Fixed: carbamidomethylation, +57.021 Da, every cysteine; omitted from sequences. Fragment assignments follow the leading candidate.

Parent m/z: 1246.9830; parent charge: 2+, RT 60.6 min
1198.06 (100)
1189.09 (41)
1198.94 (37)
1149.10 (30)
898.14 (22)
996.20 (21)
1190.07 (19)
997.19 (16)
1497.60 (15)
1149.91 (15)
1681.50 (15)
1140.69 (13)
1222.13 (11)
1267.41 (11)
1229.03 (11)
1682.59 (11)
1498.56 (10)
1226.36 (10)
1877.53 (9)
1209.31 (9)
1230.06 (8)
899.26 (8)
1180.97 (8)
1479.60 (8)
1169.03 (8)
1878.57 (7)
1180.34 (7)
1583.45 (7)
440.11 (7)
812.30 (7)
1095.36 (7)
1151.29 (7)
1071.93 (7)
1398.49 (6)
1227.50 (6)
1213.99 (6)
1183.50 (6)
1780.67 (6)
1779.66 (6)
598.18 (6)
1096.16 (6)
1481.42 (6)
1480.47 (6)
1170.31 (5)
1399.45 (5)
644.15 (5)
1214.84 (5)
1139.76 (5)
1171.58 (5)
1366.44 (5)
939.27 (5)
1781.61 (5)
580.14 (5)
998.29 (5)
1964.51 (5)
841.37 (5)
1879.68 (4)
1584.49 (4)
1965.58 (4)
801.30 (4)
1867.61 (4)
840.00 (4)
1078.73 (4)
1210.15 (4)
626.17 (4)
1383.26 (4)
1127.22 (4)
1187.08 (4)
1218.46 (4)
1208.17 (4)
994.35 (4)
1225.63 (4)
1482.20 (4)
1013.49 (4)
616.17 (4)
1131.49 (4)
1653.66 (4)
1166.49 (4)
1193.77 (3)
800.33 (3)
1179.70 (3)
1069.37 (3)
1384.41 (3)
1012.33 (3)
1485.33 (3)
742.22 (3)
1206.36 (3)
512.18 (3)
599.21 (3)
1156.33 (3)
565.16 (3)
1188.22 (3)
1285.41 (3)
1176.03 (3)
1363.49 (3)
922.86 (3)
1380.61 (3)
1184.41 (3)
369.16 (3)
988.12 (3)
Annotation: y6 at 840.00; y8 at 996.20; y9 at 1095.36; y11 at 1267.41; y12 at 1366.44; y13 at 1481.42; y15 at 1681.50; y17 at 1877.53; b6 at 616.17; b8 at 812.30; b10 at 1012.33; b12 at 1226.36; b14 at 1398.49; b15 at 1497.60; b17 at 1653.66; y6-H3PO4 at 742.22; y8-H3PO4 at 898.14; y15-H3PO4 at 1583.45; y17-H3PO4 at 1779.66; b3-H2O at 369.16; b4-H2O at 440.11; b5-NH3 at 512.18; b6-H2O at 598.18; b10-H2O at 994.35; b12-NH3 at 1209.31; b15-H2O at 1479.60; precursor-H3PO4++ at 1198.06; y8-H3PO4 M+1 at 899.26; y8 M+1 at 997.19; b12-NH3 M+1 at 1210.15; b12 M+1 at 1227.50; b14 M+1 at 1399.45; b15 M+1 at 1498.56; y15-H3PO4 M+1 at 1584.49; y17 M+1 at 1878.57
Peptide call: EEQAASPVAEDVGDVGVS[Phospho]S[Phospho]DDEK
Posterior probability: 99%
Theoretical neutral mass: 2491.9517 Da
Mass error: -0.1 ppm
Matched intensity: 46%
Source protein: Phosphatidate phosphatase LPIN2 (Lpin2, Q99PI5)
Location: 169-191
Organism: Mus musculus
Measured neutral mass: 2491.951 Da

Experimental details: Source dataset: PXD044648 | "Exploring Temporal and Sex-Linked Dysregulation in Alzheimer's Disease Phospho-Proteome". The sample comes from Mus musculus. Global hippocampal phosphoproteome profiling of the 5XFAD familial Alzheimer's disease mouse model versus wild-type mice across three ages (three, six and nine months) with equal numbers of males and females. These runs belong to the nine-month time point. Recorded for this sample: material: hippocampus; time: 9 months of age; extract: TiO2-enriched phosphopeptides. The protease used was trypsin. Peptides were fragmented with CID and the spectra were recorded on LTQ Orbitrap Elite. Expect fragment mass errors of up to 0.5 m/z.